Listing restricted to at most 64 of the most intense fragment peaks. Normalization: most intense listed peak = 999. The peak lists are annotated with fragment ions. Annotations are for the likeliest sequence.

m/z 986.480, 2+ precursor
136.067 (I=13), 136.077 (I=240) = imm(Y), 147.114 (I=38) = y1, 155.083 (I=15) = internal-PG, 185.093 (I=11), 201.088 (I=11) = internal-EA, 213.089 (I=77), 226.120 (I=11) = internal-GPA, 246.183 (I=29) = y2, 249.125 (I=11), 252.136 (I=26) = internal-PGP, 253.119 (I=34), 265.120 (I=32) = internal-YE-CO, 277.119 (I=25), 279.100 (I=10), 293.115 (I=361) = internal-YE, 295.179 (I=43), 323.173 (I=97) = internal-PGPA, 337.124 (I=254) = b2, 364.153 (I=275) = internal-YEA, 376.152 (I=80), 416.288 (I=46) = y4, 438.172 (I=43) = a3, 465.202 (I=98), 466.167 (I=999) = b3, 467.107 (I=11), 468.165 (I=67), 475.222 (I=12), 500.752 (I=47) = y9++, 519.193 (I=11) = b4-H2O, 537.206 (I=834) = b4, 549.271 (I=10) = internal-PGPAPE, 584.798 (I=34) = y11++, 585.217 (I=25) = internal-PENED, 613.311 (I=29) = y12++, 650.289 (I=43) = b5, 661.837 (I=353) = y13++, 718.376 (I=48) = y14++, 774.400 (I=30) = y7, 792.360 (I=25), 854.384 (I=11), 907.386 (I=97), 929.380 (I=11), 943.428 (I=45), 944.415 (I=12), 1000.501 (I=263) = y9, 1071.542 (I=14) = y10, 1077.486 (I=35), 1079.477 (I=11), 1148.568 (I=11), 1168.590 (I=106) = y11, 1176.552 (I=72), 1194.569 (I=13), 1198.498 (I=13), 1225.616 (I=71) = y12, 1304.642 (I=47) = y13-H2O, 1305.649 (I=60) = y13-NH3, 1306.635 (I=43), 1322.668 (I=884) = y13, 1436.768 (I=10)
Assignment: [+42.0106]-MYEALPGPAPENEDGLVK
Confidence: high
Mods: acetylation on the N-terminus
Theoretical neutral mass: 1970.9295 Da
Share of listed intensity explained: 86%
Bonds covered: 12 of 17
Protein match: PiggyBac transposable element-derived protein 1 (PGBD1, Q96JS3)
Protein positions: 1-18
Taxon: Homo sapiens

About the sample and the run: The sample derives from Homo sapiens. Cleaved with trypsin. Tandem mass spectra were obtained by HCD.